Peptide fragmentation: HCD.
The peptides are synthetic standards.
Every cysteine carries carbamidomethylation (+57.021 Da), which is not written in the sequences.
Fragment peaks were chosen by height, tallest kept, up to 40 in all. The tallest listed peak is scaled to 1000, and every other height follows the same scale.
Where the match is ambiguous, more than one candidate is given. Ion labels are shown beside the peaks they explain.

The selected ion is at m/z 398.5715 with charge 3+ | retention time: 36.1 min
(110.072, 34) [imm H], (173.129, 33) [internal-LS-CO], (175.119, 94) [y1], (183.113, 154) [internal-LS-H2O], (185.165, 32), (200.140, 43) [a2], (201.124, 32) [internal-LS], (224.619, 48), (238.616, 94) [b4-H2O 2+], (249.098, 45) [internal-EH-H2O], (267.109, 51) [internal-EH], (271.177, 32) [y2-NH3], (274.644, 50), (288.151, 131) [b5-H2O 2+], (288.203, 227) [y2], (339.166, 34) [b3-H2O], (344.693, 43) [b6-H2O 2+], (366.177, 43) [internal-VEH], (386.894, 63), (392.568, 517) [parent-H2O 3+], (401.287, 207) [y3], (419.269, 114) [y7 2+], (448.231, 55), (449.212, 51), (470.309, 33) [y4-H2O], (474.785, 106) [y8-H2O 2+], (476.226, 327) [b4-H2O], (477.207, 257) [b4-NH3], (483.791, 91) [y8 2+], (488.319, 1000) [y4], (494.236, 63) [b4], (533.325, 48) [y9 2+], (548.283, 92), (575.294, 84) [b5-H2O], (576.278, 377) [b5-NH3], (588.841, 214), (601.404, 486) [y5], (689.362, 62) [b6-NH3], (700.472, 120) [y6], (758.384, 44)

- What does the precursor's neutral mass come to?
  1192.693 Da, obtained as 3 × (m/z − 1.00728).

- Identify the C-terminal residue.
  Arginine (R)

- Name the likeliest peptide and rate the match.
  QVEHVLSLLR
Certainty: 0.99

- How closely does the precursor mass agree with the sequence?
  Taking 398.5715 as the calculated m/z, the error equals -0.1 ppm.

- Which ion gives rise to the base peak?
  m/z 488.319 represents y4, namely the last 4 residues (SLLR), charge 1+.

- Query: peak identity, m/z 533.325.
  Peak m/z 533.325 -> y9 2+: the last 9 residues (VEHVLSLLR), charge 2+.